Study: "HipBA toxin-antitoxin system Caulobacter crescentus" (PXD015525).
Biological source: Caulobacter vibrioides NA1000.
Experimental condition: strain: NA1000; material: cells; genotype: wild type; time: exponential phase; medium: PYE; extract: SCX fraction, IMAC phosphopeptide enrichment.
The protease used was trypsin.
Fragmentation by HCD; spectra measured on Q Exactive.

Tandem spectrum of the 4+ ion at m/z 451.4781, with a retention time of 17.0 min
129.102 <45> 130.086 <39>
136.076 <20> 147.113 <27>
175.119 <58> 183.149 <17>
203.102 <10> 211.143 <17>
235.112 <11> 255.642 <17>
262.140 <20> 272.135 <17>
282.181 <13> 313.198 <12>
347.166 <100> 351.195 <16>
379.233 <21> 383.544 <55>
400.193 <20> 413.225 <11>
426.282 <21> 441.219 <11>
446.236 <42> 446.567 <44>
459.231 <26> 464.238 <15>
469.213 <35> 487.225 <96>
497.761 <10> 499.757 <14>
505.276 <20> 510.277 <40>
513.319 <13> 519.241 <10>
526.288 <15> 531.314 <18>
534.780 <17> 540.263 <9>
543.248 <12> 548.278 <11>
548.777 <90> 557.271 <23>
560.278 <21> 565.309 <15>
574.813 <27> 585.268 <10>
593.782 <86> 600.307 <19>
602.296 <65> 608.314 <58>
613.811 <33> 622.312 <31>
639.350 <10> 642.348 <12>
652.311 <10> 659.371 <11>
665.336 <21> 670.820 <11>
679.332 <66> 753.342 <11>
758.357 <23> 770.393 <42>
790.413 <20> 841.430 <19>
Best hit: RDQSIPRENFNVGDR (very high, 99%)
Molecular formula: C74H119N27O26
Precursor mass error: +0.7 ppm
Backbone bonds with an ion: 9 of 14
Peak annotations:
* 175.12 = y1
* 347.17 = y3
* 446.24 = y4
* 560.28 = y5
* 602.30 = y10^2+
* 272.14 = b2
* 400.19 = b3
* 487.23 = b4
* 600.31 = b5
* 548.78 = b9^2+
* 622.31 = b10^2+
* 679.33 = b11^2+
* 543.25 = y5-NH3
* 593.78 = y10-NH3^2+
* 469.21 = b4-H2O
* 235.11 = b4-H2O^2+
* 540.26 = b9-NH3^2+
* 670.82 = b11-NH3^2+
* 459.23 = a4
* 183.15 = IP-CO internal
* 211.14 = IP internal
* 758.36 = PRENFN internal
Looks chimeric with: KLDAHMQGLVDK (3+, m/z 452.24): y1 147.11, y2 262.14, y5 531.31, b5 565.31, y6 659.37, y7 790.41